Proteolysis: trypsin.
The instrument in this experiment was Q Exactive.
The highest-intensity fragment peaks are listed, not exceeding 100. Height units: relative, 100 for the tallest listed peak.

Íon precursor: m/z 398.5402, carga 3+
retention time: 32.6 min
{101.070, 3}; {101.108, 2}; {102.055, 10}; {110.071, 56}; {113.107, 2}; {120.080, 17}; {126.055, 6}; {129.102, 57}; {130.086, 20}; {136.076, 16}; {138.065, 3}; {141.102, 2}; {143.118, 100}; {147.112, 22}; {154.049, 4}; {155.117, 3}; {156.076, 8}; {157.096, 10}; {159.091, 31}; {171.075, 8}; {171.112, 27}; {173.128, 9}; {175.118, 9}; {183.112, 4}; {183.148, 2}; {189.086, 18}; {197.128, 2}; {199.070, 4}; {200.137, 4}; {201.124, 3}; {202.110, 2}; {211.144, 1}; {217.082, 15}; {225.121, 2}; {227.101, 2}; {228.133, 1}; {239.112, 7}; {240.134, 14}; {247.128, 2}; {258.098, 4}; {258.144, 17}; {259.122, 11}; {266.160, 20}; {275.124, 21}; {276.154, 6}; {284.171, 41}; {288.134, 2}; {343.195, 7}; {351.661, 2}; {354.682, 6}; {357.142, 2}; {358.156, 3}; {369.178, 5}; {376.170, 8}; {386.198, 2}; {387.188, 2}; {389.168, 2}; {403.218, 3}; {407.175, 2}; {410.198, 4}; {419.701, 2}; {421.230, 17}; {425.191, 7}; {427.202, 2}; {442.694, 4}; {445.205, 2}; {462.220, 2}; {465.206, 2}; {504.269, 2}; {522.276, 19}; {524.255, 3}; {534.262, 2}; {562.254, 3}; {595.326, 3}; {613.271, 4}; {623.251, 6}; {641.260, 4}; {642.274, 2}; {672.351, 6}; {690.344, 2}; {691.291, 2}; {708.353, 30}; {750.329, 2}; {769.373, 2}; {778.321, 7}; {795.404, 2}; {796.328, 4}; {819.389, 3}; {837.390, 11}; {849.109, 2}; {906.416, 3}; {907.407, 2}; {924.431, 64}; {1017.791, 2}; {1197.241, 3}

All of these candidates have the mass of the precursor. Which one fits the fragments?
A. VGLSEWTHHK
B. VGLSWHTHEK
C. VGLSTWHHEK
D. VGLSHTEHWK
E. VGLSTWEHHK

Option A, VGLSEWTHHK.

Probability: 0.98
Explained peaks:
- 101.108: K immonium
- 102.055: E immonium
- 110.071: H immonium
- 129.102: a2
- 130.086: y1-NH3
- 143.118: internal GL-CO
- 147.112: y1
- 157.096: b2
- 159.091: W immonium
- 171.112: internal GL
- 173.128: internal LS-CO
- 183.112: internal LS-H2O
- 189.086: internal SE-CO
- 199.070: internal SE-H2O
- 201.124: internal LS
- 217.082: internal SE
- 239.112: internal TH
- 240.134: internal GLS-H2O
- 247.128: internal HH-CO
- 258.144: internal GLS
- 266.160: y2-H2O
- 275.124: internal HH
- 284.171: y2
- 288.134: internal WT
- 354.682: y5^2
- 376.170: internal THH
- 387.188: internal GLSE
- 403.218: y3-H2O
- 410.198: y6-H2O^2
- 421.230: y3
- 425.191: internal WTH
- 504.269: y4-H2O
- 522.276: y4
- 524.255: b9^2
- 562.254: internal WTHH
- 690.344: y5-H2O
- 708.353: y5
- 819.389: y6-H2O
- 837.390: y6
- 906.416: y7-H2O
- 907.407: y7-NH3
- 924.431: y7